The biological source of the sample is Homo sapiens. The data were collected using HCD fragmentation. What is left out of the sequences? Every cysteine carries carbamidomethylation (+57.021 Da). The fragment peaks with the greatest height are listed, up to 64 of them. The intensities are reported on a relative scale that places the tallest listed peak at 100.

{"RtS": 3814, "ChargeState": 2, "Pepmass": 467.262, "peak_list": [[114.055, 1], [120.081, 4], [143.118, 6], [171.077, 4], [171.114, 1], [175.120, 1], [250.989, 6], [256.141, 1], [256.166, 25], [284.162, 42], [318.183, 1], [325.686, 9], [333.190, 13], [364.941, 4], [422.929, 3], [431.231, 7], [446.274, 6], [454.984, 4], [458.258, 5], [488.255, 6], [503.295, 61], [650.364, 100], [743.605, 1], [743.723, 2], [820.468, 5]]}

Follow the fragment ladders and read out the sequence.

Precursor record: m/z 467.262 | charge 2+ | neutral mass 932.509 Da.

y ions read from the C-terminal end; the starting point is water plus a proton (19.018):
y1 175.120: +156.102 = R
y3 333.190: +158.070 = possibly A + S, or G + T
y4 446.274: +113.084 = L/I
y5 503.295: +57.021 = G
y6 650.364: +147.069 = F
y8 820.468: +170.104 = possibly A + V, or G + L/I
The whole peptide (MH+) lies 113.05 above the last y ion, matching A with the terminal +42.01

With a proton (1.007) as the starting point, the b ladder from the N-terminus reads:
b1 114.055: +113.048 = A with the terminal +42.01
b2 171.077: +57.022 = G
b3 284.162: +113.085 = L/I
b4 431.231: +147.069 = F
b5 488.255: +57.024 = G

Partial sequence: (+42.01)-AGLFGL<gap 158.070>R. Any L could be I.

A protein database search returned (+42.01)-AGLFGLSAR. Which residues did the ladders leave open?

SA weighs 158.069, for the gap of 158.070.
The peptide's calculated mass is 932.508 Da.

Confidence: almost certain
Peak annotations:
y1	175.120
y3	333.190
y4	446.274
y5	503.295
y6	650.364
y6^2	325.686
y8	820.468
b1	114.055
b2	171.077
b3	284.162
b4	431.231
b5	488.255
a3	256.166
precursor-H2O^2	458.258
internal GL-CO	143.118
internal GL	171.114
internal GLF	318.183
Imm-F	120.081